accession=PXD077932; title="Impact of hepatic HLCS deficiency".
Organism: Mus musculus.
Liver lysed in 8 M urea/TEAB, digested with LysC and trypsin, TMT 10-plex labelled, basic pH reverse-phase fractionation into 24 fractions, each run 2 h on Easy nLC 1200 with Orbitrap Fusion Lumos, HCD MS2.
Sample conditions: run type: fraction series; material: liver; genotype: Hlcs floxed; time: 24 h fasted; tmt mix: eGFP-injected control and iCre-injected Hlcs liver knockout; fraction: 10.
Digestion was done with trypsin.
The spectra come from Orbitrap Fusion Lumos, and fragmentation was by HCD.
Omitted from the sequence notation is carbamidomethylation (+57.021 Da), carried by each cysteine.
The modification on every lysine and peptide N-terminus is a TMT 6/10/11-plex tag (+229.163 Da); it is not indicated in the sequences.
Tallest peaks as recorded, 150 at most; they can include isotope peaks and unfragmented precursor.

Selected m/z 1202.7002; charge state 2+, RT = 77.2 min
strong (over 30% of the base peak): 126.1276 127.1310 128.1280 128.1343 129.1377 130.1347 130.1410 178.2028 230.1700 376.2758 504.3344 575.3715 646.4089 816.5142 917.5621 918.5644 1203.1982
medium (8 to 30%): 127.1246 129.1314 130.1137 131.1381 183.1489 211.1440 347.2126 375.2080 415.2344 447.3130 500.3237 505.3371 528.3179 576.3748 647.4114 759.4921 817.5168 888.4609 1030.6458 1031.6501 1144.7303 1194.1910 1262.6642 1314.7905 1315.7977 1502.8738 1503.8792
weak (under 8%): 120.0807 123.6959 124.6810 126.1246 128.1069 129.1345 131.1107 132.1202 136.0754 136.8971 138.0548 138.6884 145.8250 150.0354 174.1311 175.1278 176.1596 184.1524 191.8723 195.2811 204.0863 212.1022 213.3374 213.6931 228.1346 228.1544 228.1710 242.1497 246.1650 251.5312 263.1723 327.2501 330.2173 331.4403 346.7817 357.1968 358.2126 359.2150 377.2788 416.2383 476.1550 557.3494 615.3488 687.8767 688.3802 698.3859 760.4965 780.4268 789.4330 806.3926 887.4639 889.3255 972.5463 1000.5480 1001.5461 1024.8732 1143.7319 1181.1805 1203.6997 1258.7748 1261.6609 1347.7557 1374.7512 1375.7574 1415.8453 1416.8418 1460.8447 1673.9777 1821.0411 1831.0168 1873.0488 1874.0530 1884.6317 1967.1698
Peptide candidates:
#1 EP[Oxidation]LFGISTGNIITGLAAGAK (0.55)
Peak identities:
120.0807 Imm-F
126.1246 reporter
126.1276 reporter
127.1246 reporter
127.1310 reporter
128.1280 reporter
128.1343 reporter
129.1314 reporter
129.1345 reporter
129.1377 reporter
130.1347 reporter
130.1410 reporter
131.1381 reporter
230.1700 cleaved tag
242.1497 internal GLA
359.2150 b1
376.2758 y1
377.2788 y1 13C
447.3130 y2
504.3344 y3
505.3371 y3 13C
557.3494 a3
575.3715 y4
576.3748 y4 13C
646.4089 y5
647.4114 y5 13C
759.4921 y6
760.4965 y6 13C
789.4330 b5
816.5142 y7
817.5168 y7 13C
917.5621 y8
918.5644 y8 13C
1030.6458 y9
1031.6501 y9 13C
1143.7319 y10
1144.7303 y10 13C
1194.1910 parent-NH3++
1261.6609 b10
1262.6642 b10 13C
1314.7905 y12
1315.7977 y12 13C
1374.7512 b11
1375.7574 b11 13C
1415.8453 y13
1416.8418 y13 13C
1502.8738 y14
1503.8792 y14 13C